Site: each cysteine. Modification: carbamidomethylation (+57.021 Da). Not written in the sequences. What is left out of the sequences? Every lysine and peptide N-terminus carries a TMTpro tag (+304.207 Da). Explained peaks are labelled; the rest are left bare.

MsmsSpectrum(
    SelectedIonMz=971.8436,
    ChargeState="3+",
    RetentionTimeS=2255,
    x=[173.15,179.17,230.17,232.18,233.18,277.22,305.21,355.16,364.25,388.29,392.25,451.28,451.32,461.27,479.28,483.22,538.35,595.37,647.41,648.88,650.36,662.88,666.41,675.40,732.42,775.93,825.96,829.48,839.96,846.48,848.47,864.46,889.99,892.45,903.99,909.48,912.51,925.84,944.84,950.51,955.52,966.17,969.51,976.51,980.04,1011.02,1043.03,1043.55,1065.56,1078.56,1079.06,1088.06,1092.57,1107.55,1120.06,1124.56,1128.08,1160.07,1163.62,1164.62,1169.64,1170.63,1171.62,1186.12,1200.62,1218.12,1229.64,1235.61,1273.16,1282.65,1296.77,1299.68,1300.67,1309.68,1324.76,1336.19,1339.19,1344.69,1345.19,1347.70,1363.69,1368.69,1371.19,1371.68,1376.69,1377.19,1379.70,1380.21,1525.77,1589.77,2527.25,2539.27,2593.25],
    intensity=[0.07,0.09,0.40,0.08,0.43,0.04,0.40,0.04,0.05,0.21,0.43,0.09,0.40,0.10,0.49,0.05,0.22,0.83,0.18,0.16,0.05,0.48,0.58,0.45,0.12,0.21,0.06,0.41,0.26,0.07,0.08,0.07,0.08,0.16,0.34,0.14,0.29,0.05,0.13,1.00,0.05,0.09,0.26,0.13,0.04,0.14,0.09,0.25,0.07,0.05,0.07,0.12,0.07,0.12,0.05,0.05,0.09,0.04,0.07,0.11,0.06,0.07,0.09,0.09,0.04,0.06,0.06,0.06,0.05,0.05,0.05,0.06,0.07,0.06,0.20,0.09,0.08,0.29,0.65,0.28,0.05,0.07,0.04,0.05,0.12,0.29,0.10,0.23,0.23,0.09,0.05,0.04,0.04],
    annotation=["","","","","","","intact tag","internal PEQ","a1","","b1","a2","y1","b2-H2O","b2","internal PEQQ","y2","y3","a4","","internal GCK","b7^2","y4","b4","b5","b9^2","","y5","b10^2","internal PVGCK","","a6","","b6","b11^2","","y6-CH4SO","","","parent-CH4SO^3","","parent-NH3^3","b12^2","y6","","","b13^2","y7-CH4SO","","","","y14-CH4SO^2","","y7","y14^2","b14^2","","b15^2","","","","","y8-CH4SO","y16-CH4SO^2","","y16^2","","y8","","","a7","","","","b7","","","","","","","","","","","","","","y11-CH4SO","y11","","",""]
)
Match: SSPVGCKPEQQMM[Oxidation]YAGSK
How sure: secure, 99%
Not ruled out: none close
Mods: oxidation on M13 | Explained intensity: 63% | Cleavages seen: 15 of 17 | Observed mass: 2912.509 Da | Cleavage: one end was not made by the enzyme | Residues the ladder does not order: P3-V4, P8-E9

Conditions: Derived from Homo sapiens. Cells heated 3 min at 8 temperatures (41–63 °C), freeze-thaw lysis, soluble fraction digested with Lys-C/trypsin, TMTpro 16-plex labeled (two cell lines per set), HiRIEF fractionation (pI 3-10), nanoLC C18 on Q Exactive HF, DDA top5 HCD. Sample details: material: cells; health: childhood B cell precursor acute lymphoblastic leukemia; extract: soluble protein after heat treatment; fraction: 55. Digestion was done with trypsin. These are HCD spectra acquired on Q Exactive HF.